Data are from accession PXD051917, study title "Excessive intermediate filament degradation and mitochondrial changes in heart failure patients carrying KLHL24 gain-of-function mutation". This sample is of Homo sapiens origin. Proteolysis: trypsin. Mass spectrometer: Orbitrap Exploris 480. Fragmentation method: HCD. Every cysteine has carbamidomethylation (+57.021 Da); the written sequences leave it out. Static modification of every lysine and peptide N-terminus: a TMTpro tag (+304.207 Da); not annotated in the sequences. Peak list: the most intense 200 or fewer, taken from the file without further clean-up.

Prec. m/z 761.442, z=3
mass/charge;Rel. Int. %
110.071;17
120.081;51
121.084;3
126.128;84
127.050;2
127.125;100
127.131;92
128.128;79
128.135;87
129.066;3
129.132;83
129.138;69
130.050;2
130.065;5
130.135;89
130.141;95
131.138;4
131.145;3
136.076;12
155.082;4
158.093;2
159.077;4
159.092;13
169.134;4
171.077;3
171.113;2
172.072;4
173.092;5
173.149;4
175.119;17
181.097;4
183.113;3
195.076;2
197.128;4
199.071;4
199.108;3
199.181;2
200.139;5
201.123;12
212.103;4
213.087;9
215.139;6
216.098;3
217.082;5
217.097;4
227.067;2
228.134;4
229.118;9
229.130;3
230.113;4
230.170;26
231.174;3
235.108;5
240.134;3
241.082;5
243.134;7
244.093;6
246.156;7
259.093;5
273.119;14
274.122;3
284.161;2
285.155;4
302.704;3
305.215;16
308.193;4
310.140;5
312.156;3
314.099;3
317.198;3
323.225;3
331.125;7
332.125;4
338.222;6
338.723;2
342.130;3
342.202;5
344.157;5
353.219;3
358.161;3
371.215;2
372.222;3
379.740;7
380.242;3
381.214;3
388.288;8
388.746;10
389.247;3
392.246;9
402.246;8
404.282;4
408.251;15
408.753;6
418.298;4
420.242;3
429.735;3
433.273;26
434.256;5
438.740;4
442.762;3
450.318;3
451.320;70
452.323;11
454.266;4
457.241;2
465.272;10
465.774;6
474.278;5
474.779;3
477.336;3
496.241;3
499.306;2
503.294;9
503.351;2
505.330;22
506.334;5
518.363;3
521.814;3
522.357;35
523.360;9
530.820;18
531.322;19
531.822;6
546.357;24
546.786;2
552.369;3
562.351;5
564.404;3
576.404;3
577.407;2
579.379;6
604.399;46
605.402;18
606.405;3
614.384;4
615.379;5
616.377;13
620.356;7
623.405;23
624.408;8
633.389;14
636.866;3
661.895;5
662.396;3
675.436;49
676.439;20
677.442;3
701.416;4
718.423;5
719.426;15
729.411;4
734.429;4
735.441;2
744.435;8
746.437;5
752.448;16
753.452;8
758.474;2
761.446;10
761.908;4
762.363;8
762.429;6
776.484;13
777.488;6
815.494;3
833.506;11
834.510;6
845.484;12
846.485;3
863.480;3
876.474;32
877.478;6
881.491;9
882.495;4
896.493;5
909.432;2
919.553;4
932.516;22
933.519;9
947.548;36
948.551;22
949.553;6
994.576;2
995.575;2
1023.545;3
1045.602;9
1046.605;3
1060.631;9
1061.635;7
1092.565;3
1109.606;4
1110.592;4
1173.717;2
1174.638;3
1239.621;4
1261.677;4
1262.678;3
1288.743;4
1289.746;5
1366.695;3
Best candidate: SLVATGNLLDLEETAK
Chance of being right: 99%
Modifications: only the fixed ones | Calculated monoisotopic mass: 2281.3026 Da | Matched intensity: 61% | Bonds covered: 15 of 15 | From protein: Low density lipoprotein receptor adapter protein 1 (LDLRAP1, Q5SW96) | Residues: 205-220 | Organism: Homo sapiens | Neutral mass: 2281.304 Da
Assigned peaks:
127.125	reporter
130.141	reporter
127.131	reporter
130.135	reporter
128.135	reporter
126.128	reporter
129.132	reporter
128.128	reporter
451.320	y1
129.138	reporter
675.436	b4
604.399	b3
947.548	b7
522.357	y2
623.405	y3
505.330	b2
948.551	b7+i
676.439	b4+i
605.402	b3+i
305.215	intact tag
752.448	y4
273.119	int(TGN)
776.484	b5
833.506	b6
452.323	y1+i
761.446	p^3
881.491	y5
1060.631	b8
392.246	b1
523.360	y2+i
753.452	y4+i
624.408	y3+i
1061.635	b8+i
949.553	b7+2i
777.488	b5+i
834.510	b6+i
506.334	b2+i
344.157	int(ATGN)
1289.746	b10+i
342.202	int(LLD)
212.103	int(ATG-H2O)
882.495	y5+i
919.553	a7
1288.743	b10
131.138	reporter
230.113	int(ATG)
1109.606	y7
285.155	int(GNL)
1092.565	y7-NH3
576.404	a3
358.161	int(DLE)
815.494	b6-H2O
606.405	b3+2i
863.480	y5-H2O
477.336	a2
677.442	b4+2i
131.145	reporter
274.122	int(TGN)+i
994.576	y6
577.407	a3+i
546.786	y7-NH3^2
995.575	y6+i
1173.717	b9
758.474	b5-H2O